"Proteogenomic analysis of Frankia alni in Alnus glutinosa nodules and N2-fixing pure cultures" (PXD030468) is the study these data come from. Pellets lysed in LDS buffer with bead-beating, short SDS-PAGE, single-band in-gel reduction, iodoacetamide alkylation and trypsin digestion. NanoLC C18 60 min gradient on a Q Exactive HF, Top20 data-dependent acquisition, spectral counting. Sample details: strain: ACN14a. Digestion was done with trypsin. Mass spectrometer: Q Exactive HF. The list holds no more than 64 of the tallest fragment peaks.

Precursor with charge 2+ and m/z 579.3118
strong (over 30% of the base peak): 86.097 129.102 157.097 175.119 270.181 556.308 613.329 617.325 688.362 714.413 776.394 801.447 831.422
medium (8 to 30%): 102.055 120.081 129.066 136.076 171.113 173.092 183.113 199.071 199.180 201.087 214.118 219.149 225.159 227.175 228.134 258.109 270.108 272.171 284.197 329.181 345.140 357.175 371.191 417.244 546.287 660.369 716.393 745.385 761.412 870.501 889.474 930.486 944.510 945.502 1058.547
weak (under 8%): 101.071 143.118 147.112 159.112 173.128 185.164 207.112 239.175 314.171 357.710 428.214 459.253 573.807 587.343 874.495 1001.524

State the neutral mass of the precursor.
(m/z − 1.00728) × 2 = 1156.609 Da.

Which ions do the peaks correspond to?
y(1) at 175.119 | y(3) at 417.244 | y(4) at 546.287 | y(5) at 617.325 | y(6) at 688.362 | y(7) at 801.447 | y(8) at 930.486 | y(9) at 1001.524 | y(10) at 1058.547 | b(2) at 157.097 | b(3) at 228.134 | b(4) at 357.175 | a(2) at 129.102 | a(4) at 329.181 | int(GAE) at 258.109 | int(AEL) at 314.171 | int(GAEL) at 371.191 | imm. L/I at 86.097 | imm. E at 102.055

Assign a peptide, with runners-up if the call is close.
VGAELAAELER
Match probability: 99%
Close rivals: n/a

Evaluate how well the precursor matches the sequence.
The error is +0.2 ppm relative to the theoretical m/z of 579.3117.

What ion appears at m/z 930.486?
The peak at m/z 930.486 is y(8): the last 8 residues (ELAAELER), charge 1+.

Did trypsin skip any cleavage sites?
No.

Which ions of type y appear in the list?
y1, y3, y4, y5, y6, y7, y8, y9 and y10.